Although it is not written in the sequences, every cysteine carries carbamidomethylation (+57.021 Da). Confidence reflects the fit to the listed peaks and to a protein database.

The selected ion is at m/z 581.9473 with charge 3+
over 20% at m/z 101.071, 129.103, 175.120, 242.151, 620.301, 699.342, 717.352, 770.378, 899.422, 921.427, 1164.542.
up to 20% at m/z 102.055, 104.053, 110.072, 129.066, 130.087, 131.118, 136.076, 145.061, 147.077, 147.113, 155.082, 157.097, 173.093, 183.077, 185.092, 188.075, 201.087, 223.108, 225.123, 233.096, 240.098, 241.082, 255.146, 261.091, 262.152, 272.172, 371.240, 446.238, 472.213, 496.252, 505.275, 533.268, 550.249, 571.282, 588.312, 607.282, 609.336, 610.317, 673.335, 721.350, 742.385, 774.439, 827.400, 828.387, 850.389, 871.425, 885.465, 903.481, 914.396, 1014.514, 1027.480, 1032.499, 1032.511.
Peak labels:
175.12	y1 +R
272.17	y2 +P
446.24	y4 +SS
533.27	y5 +S
620.30	y6 +S
717.35	y7 +P
472.21	b4
571.28	b5 +V
699.34	b6 +Q
770.38	b7 +A
899.42	b8 +E
1027.48	b9 +Q
255.15	y2-NH3
827.40	y8-H2O
828.39	y8-NH3
742.39	a7
871.43	a8
101.07	imm Q
102.06	imm E
Ranked matches:
  ADREVQAEQPSSSSPR 99%
PTMs: none | Chemical formula: C69H114N24O29 | Theoretical neutral mass: 1742.8184 Da | Precursor error: +1.0 ppm | Explained intensity: 41% | Source protein: RNA-binding motif protein, X-linked 2 (RBMX2, Q9Y388) | Residues: 175-190 | Neutral mass: 1742.820 Da | Order taken from the database: A1-E4

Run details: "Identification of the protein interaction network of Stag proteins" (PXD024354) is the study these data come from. The biological material was derived from Homo sapiens. Conditions of this sample: strain: HCT116 RAD21-mAID-mClover OsTIR1; material: chromatin-bound protein immunoprecipitate. enzyme=trypsin. MS instrument: Q Exactive. Fragment m/z values are singly charged equivalents where a charge could be assigned, and as recorded otherwise.